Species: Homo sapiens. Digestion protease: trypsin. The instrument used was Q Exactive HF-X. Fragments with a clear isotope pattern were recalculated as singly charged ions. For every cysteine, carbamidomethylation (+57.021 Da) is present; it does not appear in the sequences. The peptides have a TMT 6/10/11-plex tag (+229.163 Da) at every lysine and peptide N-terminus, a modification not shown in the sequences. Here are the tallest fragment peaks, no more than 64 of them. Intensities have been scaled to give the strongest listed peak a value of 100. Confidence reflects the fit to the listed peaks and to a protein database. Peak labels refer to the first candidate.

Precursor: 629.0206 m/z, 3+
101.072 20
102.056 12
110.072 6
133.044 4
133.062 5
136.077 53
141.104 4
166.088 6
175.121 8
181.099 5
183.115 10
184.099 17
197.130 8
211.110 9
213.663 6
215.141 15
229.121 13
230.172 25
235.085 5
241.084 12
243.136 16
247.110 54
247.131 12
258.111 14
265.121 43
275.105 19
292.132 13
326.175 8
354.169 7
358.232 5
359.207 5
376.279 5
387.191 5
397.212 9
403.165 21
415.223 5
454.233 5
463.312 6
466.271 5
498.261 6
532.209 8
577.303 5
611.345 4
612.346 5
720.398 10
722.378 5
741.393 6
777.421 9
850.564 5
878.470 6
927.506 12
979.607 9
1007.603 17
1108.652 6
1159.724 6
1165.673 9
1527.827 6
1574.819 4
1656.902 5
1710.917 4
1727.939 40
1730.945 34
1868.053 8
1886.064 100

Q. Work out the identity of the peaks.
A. 101.072 -> imm(Q) | 102.056 -> imm(E) | 133.044 -> imm(C(cam)) | 136.077 -> imm(Y) | 230.172 -> cleaved tag | 358.232 -> b1 | 376.279 -> y1 | 463.312 -> y2 | 720.398 -> y4 | 777.421 -> y5 | 850.564 -> a3 | 878.470 -> y6 | 979.607 -> a4 | 1007.603 -> b4 | 1108.652 -> b5 | 1165.673 -> b6 | 1527.827 -> y9

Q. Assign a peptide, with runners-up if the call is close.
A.
1. QKYETGPCSK [0.99]

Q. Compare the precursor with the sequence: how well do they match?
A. Error +0.8 ppm vs. calculated m/z 629.0201.

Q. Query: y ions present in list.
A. y1, y2, y4, y5, y6 and y9.

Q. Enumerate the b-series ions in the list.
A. b1, b4, b5 and b6.

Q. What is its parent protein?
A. Isoform 2 of Epithelial splicing regulatory protein 2 (ESRP2, Q9H6T0-2), residues 230 to 239.